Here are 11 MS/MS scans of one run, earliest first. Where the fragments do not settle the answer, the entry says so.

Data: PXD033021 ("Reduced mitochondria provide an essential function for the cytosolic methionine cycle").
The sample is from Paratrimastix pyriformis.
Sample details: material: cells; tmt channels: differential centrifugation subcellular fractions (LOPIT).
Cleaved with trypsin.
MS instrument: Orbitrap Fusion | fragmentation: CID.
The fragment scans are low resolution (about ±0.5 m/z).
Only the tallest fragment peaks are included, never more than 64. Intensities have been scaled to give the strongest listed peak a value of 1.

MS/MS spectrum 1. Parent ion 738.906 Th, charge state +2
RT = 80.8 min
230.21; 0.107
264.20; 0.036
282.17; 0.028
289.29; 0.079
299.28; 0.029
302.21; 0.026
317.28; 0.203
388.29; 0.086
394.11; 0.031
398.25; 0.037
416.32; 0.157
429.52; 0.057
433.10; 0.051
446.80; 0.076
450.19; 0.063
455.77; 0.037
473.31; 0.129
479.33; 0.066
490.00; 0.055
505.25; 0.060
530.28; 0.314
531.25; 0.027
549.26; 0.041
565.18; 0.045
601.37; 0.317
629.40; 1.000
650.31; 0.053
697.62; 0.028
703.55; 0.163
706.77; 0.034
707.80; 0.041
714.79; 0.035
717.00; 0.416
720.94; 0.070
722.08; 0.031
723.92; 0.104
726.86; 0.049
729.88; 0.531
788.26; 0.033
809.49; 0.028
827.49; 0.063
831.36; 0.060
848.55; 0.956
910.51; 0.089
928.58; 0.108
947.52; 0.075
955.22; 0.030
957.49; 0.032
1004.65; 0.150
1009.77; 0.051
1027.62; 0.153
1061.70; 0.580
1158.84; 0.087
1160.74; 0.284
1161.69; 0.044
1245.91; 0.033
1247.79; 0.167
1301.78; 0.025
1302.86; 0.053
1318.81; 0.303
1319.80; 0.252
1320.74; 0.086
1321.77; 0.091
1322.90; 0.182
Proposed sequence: [TMT6plex]-SVGGVPTTVMSGR
Probability: 0.99
Molecular formula: C59[13C]4H110N17[15N]O20S
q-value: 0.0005
Organism: Paratrimastix pyriformis
Labelled peaks:
b5: 629.40
y8: 848.55
y11: 1061.70
parent-H2O++: 729.88
a5: 601.37
b4: 530.28
y12: 1160.74
b1: 317.28
b2: 416.32
b9: 1027.62
y10: 1004.65
b3: 473.31
b8: 928.58
b8-H2O: 910.51
b10: 1158.84
a2: 388.29
a1: 289.29
y9: 947.52
b7: 827.49
y4: 450.19
y8-NH3: 831.36
y6: 650.31
b12: 1302.86
b9-H2O: 1009.77
y12 13C: 1161.69
y5: 549.26
b2-H2O: 398.25
b11: 1245.91
b7-H2O: 809.49
y3-NH3: 302.21

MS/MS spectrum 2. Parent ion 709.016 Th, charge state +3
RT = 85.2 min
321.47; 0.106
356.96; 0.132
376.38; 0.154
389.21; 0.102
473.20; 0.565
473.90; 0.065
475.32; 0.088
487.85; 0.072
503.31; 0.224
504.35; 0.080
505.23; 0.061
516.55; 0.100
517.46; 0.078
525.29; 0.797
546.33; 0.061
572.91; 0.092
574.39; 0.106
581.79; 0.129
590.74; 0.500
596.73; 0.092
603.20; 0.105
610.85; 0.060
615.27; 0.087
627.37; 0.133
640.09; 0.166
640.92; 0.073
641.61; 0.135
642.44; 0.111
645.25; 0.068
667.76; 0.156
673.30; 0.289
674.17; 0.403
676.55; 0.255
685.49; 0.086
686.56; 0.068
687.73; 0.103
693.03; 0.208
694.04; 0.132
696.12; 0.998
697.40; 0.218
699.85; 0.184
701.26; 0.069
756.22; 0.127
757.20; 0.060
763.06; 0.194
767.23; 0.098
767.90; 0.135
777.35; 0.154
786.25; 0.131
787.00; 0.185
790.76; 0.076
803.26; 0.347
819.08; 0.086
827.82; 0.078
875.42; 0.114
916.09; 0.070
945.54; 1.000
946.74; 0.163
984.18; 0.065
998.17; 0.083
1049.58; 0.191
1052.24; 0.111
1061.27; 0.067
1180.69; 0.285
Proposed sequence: [TMT6plex]-FQQSAGSGGMPAPYSASPR
Probability: 0.75
Labelled peaks:
y9: 945.54
b9++: 525.29
y9++: 473.20
b10++: 590.74
b10: 1180.69
b9: 1049.58
y14++: 667.76
y7: 777.35
b10-H2O++: 581.79
y7++: 389.21
b9-H2O++: 516.55

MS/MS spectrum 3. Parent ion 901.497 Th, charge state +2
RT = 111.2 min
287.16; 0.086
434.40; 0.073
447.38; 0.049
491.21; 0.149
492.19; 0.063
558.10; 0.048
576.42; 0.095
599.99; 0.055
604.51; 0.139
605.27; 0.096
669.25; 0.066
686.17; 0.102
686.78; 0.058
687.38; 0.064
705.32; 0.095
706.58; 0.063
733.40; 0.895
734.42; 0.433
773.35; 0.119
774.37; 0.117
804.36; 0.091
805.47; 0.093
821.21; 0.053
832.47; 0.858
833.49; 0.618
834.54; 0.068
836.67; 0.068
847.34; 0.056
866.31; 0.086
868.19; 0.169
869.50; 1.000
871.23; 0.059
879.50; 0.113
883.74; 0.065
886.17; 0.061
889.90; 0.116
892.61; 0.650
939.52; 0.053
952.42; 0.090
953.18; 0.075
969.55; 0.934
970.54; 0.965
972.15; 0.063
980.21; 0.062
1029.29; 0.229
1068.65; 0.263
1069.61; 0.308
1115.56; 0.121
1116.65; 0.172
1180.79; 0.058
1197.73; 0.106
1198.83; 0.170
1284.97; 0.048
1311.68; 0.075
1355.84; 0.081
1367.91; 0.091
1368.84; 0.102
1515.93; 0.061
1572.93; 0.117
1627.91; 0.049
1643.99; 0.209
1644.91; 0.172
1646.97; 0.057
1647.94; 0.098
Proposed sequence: [TMT6plex]-GFGLEVPVSPAATGNR with an M+1 precursor
Probability: 0.95
Molecular formula: C77[13C]4H130N21[15N]O24
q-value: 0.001
Labelled peaks:
y10: 969.55
b5: 733.40
b6: 832.47
b5 13C: 734.42
y11: 1068.65
b3: 491.21
b4: 604.51
b9: 1115.56
y8: 773.35
y12: 1197.73
y7: 686.17
a5: 705.32
a4: 576.42
a6: 804.36
y14: 1367.91
y10-NH3: 952.42
b1: 287.16
b2: 434.40
y7-NH3: 669.25
b3 13C: 492.19
y4: 447.38

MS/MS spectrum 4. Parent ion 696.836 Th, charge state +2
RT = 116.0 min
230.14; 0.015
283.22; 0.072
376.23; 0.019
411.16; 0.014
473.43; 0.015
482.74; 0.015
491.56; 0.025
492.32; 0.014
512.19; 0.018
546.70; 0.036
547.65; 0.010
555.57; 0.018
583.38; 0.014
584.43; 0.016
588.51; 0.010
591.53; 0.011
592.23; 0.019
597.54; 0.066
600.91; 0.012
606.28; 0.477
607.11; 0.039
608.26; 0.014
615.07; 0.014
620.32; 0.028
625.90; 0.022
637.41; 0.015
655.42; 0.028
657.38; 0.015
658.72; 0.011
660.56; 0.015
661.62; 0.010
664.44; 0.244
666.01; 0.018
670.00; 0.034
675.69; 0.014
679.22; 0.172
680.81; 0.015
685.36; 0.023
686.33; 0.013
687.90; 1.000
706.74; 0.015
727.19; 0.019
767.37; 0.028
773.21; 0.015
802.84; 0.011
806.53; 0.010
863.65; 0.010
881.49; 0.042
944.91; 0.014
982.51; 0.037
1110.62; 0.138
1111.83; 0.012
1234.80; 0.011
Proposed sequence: [TMT6plex]-FDQFNTQTY
Probability: 0.99
Molecular formula: C61[13C]4H90N13[15N]O20
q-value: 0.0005
Organism: Paratrimastix pyriformis
Labelled peaks:
parent-H2O++: 687.90
b7: 1110.62
y2: 283.22
b5: 881.49
b6: 982.51
b3: 620.32
b4: 767.37

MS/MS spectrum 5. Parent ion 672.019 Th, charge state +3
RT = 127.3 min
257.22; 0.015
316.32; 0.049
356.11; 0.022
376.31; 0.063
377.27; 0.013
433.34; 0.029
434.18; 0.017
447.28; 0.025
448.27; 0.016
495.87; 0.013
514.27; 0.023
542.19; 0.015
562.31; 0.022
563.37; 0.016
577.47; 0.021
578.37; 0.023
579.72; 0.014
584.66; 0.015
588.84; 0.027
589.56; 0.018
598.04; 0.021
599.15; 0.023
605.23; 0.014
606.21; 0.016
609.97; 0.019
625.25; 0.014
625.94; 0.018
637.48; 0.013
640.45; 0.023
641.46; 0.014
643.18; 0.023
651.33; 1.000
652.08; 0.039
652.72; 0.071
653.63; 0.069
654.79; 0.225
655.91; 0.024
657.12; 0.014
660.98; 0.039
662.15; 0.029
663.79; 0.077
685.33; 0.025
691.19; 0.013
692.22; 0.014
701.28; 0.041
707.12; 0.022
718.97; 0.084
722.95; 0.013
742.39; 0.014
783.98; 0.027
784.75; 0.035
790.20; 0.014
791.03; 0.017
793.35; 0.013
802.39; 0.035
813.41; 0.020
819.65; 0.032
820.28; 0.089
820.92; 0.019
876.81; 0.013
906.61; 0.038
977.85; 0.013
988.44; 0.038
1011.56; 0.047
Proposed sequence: [TMT6plex]-FADC[Carbamidomethyl]GEITALEMAK[TMT6plex]
Probability: 0.90
Molecular formula: C82[13C]8H146N18[15N]2O27S2
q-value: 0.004
Organism: Paratrimastix pyriformis
Labelled peaks:
b10++: 654.79
y5 or b13++: 820.28
b11++: 718.97
y1: 376.31
y5-H2O: 802.39
y12++: 783.98
y2: 447.28
y3: 578.37
b8++: 562.31

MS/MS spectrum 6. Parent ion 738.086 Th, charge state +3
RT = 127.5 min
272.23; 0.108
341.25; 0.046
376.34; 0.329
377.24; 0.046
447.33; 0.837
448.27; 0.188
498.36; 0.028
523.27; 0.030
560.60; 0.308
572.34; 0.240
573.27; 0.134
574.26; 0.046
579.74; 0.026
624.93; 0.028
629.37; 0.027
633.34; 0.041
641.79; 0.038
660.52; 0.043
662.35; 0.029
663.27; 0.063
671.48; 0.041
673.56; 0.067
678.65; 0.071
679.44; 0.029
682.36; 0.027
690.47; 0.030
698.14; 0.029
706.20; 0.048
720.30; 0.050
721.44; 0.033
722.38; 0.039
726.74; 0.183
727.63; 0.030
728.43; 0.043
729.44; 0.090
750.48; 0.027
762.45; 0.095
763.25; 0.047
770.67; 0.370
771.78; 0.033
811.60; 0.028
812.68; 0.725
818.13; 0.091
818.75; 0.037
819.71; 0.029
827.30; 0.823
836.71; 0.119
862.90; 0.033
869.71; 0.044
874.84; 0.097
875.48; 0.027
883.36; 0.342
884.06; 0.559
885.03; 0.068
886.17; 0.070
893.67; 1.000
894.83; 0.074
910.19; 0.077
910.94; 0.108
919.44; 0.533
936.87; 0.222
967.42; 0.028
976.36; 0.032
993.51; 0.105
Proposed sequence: NLITVYELHTPEELLAK[TMT6plex]
Probability: 0.99
Molecular formula: C99[13C]4H167N22[15N]O30
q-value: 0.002
Organism: Paratrimastix pyriformis
Labelled peaks:
y2: 447.33
b14++: 827.30
b16++: 919.44
b13++: 770.67
b15++: 883.36
y1: 376.34
y3: 560.60
y14++: 936.87
y2 13C: 448.27
y12++: 836.71
y15++: 993.51
b14-H2O++: 818.13
y13++: 886.17
y4: 673.56
y1 13C: 377.24
b3: 341.25
y10++: 690.47

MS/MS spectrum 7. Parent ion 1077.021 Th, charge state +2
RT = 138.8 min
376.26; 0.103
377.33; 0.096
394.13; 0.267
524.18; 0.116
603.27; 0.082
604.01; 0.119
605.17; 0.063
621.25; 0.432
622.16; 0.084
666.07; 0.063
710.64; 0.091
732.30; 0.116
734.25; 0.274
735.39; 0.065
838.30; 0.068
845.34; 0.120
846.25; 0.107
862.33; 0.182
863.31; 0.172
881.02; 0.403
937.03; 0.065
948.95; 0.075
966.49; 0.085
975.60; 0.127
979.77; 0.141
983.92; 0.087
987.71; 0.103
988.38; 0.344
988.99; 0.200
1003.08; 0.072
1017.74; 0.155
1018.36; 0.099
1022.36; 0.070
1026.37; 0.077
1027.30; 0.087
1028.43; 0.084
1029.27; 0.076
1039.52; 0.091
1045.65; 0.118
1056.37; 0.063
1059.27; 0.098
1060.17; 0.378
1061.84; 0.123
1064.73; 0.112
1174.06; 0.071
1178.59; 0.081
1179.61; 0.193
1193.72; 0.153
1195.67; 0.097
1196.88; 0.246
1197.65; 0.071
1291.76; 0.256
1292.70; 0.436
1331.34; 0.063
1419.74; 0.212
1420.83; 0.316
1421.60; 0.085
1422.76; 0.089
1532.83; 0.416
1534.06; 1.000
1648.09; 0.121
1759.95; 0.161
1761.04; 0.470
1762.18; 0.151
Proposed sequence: [TMT6plex]-GAC[Carbamidomethyl]TLNNSMLGAININTC[Carbamidomethyl]
Probability: 0.90
Molecular formula: C84[13C]4H150N25[15N]O30S3
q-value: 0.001
Organism: Paratrimastix pyriformis
Labelled peaks:
y5: 621.25
b13: 1532.83
y6: 734.25
y3: 394.13
b10: 1291.76
b12: 1419.74
y8: 862.33
b15: 1759.95
y11: 1193.72
y9: 975.60
y8-NH3: 845.34
b5: 732.30
y3-H2O: 376.26
y5 13C: 622.16
y5-H2O: 603.27
b9: 1178.59
y6 13C: 735.39

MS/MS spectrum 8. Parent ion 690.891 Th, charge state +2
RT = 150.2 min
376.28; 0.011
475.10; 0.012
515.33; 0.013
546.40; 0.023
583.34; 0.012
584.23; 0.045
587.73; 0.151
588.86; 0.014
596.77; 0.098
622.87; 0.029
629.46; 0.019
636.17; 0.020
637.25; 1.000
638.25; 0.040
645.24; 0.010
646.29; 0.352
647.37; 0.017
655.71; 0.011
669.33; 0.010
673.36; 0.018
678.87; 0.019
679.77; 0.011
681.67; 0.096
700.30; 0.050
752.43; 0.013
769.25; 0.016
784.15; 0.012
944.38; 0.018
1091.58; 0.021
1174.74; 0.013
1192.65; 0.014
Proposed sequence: [TMT6plex]-TLANAPFFTVA
Probability: 0.90
Molecular formula: C63[13C]4H102N13[15N]O17
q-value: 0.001
Organism: Paratrimastix pyriformis
Labelled peaks:
b5: 700.30
y5: 584.23
b8: 1091.58

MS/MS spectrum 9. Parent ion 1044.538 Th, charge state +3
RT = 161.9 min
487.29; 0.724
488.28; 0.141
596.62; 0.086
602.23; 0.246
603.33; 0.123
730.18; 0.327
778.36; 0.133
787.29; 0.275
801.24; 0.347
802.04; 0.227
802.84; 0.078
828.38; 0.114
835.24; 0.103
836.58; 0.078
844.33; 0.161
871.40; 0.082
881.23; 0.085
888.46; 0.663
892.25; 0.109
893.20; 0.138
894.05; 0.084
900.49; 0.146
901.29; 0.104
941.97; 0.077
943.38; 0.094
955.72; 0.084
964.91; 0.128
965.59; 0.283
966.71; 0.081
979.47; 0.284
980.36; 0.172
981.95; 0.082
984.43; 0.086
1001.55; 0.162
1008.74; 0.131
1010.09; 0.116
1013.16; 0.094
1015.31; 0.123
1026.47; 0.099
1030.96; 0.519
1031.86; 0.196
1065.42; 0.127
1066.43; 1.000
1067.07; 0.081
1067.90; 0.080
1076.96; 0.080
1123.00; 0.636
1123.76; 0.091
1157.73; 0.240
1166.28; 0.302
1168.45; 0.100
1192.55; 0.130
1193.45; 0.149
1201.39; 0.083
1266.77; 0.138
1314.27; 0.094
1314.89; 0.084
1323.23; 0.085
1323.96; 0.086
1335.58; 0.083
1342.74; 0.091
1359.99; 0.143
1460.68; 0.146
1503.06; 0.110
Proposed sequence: [TMT6plex]-SFQATQSPPESLAILEMALSAQDPSQR
Probability: 0.90
Molecular formula: C132[13C]4H220N35[15N]O46S
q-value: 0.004
Organism: Paratrimastix pyriformis
Labelled peaks:
b18++: 1066.43
y4: 487.29
y8: 888.46
b19++: 1123.00
b17++: 1030.96
y7: 801.24
y6: 730.18
b20++: 1166.28
b7: 979.47
b13++: 787.29
y5: 602.23
b7 13C: 980.36
y9: 1001.55
b15++: 900.49
y4 13C: 488.28
b16++: 964.91
y5 13C: 603.33
b23-H2O++: 1314.27
y9-NH3: 984.43
b23++: 1323.23
y8-NH3: 871.40
y20++: 1076.96

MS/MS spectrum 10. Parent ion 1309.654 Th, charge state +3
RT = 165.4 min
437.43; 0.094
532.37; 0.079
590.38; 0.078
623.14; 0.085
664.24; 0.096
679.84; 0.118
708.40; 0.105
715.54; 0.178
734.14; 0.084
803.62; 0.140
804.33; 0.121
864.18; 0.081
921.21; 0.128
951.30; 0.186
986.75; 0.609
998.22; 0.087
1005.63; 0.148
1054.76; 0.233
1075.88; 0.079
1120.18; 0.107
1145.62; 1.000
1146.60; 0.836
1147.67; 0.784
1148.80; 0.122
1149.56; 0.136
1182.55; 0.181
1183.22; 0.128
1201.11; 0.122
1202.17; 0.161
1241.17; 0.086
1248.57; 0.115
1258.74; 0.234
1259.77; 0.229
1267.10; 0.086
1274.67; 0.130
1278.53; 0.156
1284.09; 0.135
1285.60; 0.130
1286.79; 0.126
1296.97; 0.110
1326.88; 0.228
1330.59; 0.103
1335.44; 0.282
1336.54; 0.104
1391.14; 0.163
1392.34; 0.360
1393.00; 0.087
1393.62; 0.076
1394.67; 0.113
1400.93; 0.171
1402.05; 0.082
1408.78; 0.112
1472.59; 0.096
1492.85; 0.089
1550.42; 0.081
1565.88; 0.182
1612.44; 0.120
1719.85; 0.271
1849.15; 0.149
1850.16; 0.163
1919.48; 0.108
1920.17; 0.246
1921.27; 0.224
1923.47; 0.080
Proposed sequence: [TMT6plex]-GTAQQPEIYFQLLEASNNEYAALPEIVQEQM[Oxidation]R with an M+1 precursor
Probability: 0.30
Competing matches: [TMT6plex]-GTAQQPEIYFQLLEASNNEYAALPEIVQEQ[Deamidated]M[Oxidation]R, probability 0.25; [TMT6plex]-GTAQQPEIYFQLLEASNNEYAALPEIVQ[Deamidated]EQM[Oxidation]R, probability 0.25
Labelled peaks, assuming the first:
y9: 1145.62
y9 13C: 1146.60
y10: 1258.74
b8: 1054.76
y10 13C: 1259.77
b19++: 1182.55
b5: 715.54
y12: 1400.93
b11: 1492.85
y12 13C: 1402.05

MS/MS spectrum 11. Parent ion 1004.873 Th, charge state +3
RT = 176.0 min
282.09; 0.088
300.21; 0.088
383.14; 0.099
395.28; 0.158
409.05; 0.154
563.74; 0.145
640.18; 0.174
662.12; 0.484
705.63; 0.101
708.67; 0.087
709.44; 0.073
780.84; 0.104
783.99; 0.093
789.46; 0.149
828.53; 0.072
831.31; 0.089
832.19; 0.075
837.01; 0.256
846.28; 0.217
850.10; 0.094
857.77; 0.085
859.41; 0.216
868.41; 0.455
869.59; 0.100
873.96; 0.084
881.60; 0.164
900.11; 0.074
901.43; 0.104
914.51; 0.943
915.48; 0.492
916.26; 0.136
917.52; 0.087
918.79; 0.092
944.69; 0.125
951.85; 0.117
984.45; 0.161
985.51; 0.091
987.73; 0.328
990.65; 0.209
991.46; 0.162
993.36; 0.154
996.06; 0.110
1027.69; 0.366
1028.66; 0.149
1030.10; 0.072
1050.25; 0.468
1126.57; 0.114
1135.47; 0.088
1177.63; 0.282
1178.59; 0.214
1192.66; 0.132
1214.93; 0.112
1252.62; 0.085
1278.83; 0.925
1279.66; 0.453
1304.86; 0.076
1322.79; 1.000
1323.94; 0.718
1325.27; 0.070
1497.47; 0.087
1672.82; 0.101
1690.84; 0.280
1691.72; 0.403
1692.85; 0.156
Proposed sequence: [TMT6plex]-FSVGLDN[Deamidated]DVTPDSLPVVLPLSEEALR
Probability: 0.75
Labelled peaks:
y12: 1322.79
y8: 914.51
b10: 1278.83
y12 13C: 1323.94
y8 13C: 915.48
y12++: 662.12
b18++: 1050.25
y16++: 868.41
b10 13C: 1279.66
y9: 1027.69
b9: 1177.63
b14: 1690.84
b14-H2O++: 837.01
b14++: 846.28
b9 13C: 1178.59
b17-H2O++: 984.45
b13++: 789.46
y9 13C: 1028.66
y10: 1126.57
b14-H2O: 1672.82
y17++: 918.79
y12-H2O: 1304.86